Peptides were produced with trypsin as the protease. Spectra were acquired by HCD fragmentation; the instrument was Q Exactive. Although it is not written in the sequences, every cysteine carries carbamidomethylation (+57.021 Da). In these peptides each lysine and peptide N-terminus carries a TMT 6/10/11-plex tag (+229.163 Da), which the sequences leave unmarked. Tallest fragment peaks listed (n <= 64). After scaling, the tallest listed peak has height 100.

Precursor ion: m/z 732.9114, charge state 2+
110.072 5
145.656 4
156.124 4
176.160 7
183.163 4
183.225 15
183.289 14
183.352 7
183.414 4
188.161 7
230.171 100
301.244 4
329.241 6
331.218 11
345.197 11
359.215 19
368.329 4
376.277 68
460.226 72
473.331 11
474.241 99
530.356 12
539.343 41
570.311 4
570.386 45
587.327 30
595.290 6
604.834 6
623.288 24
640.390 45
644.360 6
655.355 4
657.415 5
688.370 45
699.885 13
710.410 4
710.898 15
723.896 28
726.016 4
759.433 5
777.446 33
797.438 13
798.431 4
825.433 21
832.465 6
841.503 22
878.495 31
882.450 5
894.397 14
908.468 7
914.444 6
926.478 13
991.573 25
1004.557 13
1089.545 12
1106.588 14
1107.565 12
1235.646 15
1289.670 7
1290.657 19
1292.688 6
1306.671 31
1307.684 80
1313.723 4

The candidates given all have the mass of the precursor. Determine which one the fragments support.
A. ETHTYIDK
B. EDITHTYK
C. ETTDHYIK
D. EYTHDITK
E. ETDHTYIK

EDITHTYK, listed as B. Match counts for b and y ions: 4 for A, 13 for B, 4 for C, 4 for D and 4 for E.

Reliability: 99%
Peak labels:
* 110.072 = imm(H)
* 230.171 = tag ion
* 331.218 = a1
* 359.215 = b1
* 376.277 = y1
* 474.241 = b2
* 539.343 = y2
* 587.327 = b3
* 640.390 = y3
* 688.370 = b4
* 723.896 = parent-H2O²⁺
* 759.433 = y4-H2O
* 777.446 = y4
* 797.438 = a5
* 825.433 = b5
* 878.495 = y5
* 908.468 = b6-H2O
* 926.478 = b6
* 991.573 = y6
* 1089.545 = b7